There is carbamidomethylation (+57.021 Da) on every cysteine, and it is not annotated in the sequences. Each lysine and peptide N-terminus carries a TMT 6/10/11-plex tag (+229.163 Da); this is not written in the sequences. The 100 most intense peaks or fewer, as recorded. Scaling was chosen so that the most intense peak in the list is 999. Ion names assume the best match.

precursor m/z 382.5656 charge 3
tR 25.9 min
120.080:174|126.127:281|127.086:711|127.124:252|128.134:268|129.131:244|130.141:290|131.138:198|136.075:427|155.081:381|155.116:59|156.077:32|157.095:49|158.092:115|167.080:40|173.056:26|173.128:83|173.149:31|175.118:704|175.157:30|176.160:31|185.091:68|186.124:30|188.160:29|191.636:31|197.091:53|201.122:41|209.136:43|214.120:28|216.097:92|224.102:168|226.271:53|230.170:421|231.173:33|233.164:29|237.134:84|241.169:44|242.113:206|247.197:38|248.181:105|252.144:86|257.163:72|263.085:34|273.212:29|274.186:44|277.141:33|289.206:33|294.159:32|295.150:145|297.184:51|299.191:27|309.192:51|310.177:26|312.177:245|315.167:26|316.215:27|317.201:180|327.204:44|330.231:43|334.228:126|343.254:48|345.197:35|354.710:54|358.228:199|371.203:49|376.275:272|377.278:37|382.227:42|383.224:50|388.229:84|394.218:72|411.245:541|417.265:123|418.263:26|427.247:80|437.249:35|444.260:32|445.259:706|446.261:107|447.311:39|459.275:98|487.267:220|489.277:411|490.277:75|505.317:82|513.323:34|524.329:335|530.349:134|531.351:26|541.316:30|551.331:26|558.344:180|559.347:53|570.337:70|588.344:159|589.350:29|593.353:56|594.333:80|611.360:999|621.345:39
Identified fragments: 175.118 is y1 +R | 274.186 is y2 +V | 388.229 is y3 +N | 489.277 is y4 +T | 588.344 is y5 +V | 317.201 is b1 +S | 445.259 is b2 +Q | 558.344 is b3 +I | 158.092 is y1-NH3 | 257.163 is y2-NH3 | 371.203 is y3-NH3 | 570.337 is y5-H2O | 427.247 is b2-H2O | 541.316 is b3-NH3 | 289.206 is a1 | 417.265 is a2 | 530.349 is a3 | 315.167 is VTN internal | 230.170 is intact tag | 126.127 is reporter | 127.124 is reporter | 128.134 is reporter | 129.131 is reporter | 130.141 is reporter | 131.138 is reporter | 231.173 is intact tag iso1 | 446.261 is b2 iso1 | 490.277 is y4 iso1 | 531.351 is a3 iso1 | 559.347 is b3 iso1 | 589.350 is y5 iso1
Likeliest peptide: SQIVTNVR (very high)
Modifications: only the fixed ones; Chemical formula: C46[13C]4H89N14[15N]O15; Precursor mass error: -1.5 ppm; Intensity explained: 42%; Protein: Heat shock 70 kDa protein 4L (HSPA4L, O95757); Residues: 54-61; Species: Homo sapiens; Measured neutral mass: 1144.675 Da

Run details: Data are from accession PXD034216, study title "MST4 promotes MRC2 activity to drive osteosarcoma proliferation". Taxonomy: Homo sapiens. Sample conditions: strain: SaOS-2; material: osteosarcoma cells; tmt mix: MST4 overexpression and empty vector control, three replicates each. enzyme=trypsin. Instrument: Orbitrap Fusion, HCD.